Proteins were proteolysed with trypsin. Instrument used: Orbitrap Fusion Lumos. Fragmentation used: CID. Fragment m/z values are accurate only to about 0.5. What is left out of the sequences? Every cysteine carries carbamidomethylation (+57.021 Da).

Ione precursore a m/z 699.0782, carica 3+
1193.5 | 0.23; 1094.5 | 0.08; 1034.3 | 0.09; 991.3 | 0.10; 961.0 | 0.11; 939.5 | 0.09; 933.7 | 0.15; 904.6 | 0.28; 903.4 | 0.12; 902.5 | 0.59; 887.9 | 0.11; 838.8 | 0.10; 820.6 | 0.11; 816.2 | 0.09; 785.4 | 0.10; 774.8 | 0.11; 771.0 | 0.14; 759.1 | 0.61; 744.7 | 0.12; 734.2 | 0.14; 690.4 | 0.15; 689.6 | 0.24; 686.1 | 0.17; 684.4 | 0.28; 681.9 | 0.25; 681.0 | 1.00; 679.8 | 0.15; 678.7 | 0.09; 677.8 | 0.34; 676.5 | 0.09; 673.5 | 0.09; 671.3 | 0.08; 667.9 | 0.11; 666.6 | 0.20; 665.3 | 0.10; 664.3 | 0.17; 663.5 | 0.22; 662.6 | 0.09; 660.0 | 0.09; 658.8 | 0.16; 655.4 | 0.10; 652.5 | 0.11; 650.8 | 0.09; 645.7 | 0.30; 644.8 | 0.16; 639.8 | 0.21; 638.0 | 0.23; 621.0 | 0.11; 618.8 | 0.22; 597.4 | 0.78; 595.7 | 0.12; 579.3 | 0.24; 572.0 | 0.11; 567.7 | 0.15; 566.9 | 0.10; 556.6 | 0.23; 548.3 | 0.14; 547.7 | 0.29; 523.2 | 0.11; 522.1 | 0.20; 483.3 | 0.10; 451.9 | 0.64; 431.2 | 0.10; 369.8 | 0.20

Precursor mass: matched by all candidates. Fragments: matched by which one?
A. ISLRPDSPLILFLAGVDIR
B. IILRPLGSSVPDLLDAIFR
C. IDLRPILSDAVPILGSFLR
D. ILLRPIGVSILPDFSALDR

C

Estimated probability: 99%
Ions assigned: y8++ at 451.9, y4 at 522.1, b10++ at 547.7, y5 at 579.3, b11++ at 597.4, y12++ at 638.0, b12++ at 645.7, b14++ at 759.1, y8 at 902.5, y8 M+1 at 903.4, b17++ at 904.6, b18++ at 961.0, b10 at 1094.5, b11 at 1193.5